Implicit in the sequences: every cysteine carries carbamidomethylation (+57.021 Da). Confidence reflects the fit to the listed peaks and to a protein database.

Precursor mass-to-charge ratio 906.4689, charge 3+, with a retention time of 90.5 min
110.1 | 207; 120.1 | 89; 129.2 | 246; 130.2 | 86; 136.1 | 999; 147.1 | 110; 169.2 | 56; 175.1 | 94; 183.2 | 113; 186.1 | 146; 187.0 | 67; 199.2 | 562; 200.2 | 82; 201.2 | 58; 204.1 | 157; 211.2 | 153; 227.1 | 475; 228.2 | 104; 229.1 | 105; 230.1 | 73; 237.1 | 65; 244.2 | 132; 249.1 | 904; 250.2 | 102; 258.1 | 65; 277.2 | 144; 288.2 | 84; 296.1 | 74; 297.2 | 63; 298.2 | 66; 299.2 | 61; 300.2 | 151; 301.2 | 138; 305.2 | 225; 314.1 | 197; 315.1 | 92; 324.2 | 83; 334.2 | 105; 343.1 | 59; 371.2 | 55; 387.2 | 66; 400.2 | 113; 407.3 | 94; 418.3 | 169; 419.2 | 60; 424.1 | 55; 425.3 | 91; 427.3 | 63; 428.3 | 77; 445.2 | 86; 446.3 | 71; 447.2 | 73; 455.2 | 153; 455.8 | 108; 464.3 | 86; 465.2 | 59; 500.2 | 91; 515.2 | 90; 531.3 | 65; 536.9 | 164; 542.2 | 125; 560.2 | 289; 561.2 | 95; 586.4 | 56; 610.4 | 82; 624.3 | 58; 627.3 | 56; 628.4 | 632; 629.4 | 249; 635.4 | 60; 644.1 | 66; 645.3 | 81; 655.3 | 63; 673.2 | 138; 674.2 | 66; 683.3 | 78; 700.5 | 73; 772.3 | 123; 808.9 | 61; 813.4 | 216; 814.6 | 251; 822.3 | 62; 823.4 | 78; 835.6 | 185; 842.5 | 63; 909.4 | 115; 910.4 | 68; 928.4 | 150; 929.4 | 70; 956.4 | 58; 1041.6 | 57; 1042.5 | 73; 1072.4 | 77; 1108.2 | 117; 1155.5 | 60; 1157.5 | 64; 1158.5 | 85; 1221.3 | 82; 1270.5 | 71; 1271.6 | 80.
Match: YLPESMDIVHYVDNLDGKPLLTGK 99%
PTMs: none; Formula: C123H193N29O38S; Calculated mass: 2716.3782 Da; Explained intensity: 42%; Cleavages seen: 13 of 23; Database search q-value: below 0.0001
Fragment annotation: 110.1 Imm-H; 136.1 Imm-Y; 147.1 y1; 186.1 y2-18; 204.1 y2; 249.1 a2; 277.2 b2; 288.2 y3-17; 305.2 y3; 407.3 y8^2; 418.3 y4; 419.2 y4 13C; 531.3 y5; 610.4 y6-18; 628.4 y6; 629.4 y6 13C; 813.4 y8; 814.6 y22^3; 835.6 y15^2; 928.4 y9; 929.4 y9 13C; 1041.6 y10; 1108.2 y20^2; 1221.3 y22^2; 1270.5 y12

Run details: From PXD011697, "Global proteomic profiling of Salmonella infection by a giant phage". Organism(s): Salmonella phage SPN3US. Digested with trypsin. Data were collected on Orbitrap Fusion Lumos. The fragment scans are low resolution (about ±0.5 m/z).